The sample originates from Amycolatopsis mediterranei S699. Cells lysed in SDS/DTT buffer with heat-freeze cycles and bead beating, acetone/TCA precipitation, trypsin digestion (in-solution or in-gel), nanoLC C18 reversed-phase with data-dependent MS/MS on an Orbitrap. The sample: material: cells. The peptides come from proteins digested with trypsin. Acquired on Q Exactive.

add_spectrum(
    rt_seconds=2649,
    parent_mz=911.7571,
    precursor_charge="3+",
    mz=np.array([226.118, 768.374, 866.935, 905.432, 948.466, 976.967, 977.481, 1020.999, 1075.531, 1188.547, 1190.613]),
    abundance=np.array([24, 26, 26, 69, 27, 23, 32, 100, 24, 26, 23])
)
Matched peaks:
- b3-H2O, 226.118
- y8, 768.374
- y18 2+, 866.935
- y9, 905.432
- y19 2+, 948.466
- y20 2+, 976.967
- y11, 1075.531
Candidate sequences:
#1 GSVDDGYSGYAATTAIEAVHAAGGEHAR 60%